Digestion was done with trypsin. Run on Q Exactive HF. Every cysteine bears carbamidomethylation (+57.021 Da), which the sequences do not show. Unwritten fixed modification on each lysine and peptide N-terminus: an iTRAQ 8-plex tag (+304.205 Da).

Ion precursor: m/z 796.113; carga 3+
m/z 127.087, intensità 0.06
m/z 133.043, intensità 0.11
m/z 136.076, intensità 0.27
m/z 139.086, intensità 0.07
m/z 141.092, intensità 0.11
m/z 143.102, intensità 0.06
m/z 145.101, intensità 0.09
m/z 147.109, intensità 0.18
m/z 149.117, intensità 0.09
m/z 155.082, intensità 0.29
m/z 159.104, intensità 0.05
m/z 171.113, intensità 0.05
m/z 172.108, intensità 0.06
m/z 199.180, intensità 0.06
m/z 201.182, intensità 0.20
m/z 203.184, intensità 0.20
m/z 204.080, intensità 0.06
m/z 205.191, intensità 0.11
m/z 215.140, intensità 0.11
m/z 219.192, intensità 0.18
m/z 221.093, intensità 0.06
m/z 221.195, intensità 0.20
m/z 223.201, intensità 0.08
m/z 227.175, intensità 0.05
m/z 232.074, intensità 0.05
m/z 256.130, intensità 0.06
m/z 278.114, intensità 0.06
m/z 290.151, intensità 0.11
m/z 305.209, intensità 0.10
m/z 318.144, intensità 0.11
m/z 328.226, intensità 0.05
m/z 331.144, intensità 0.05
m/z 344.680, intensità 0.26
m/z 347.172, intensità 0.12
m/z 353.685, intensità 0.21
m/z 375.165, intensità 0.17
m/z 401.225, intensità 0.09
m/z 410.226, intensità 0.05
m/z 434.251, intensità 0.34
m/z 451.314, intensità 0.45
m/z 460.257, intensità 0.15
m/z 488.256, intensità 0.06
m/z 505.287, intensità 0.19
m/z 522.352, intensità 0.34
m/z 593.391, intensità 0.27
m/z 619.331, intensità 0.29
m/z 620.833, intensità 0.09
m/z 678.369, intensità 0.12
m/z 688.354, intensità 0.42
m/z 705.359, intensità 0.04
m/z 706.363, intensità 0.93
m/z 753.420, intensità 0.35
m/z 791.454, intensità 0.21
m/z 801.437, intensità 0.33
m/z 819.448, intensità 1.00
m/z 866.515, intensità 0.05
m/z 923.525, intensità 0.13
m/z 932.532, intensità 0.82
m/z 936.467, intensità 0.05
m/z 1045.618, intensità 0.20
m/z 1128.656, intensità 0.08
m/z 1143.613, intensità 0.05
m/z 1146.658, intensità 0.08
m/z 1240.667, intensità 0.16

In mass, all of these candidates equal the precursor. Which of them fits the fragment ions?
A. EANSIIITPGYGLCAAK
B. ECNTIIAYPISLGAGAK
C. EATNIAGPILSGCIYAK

Choice A, EANSIIITPGYGLCAAK. Match counts for b and y ions: 17 for A, 3 for B and 4 for C.

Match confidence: almost certain, 99%
Explained peaks: 451.314: y1, 522.352: y2, 593.391: y3, 753.420: y4, 866.515: y5, 923.525: y6, 1143.613: y8, 1240.667: y9, 620.833: y9^2, 434.251: b1, 505.287: b2, 619.331: b3, 706.363: b4, 819.448: b5, 932.532: b6, 1045.618: b7, 1146.658: b8, 688.354: b4-18, 801.437: b5-18, 1128.656: b8-18, 678.369: a4, 791.454: a5, 127.087: internal-PG-28, 155.082: internal-PG, 171.113: internal-GL, 199.180: internal-II-28, 204.080: internal-CA-28, 215.140: internal-IT, 221.093: internal-GY, 227.175: internal-II, 232.074: internal-CA, 256.130: internal-TPG, 278.114: internal-GYG, 318.144: internal-PGY, 331.144: internal-GLC, 375.165: internal-PGYG, 133.043: immonium C(cam), 136.076: immonium Y, 305.209: tag ion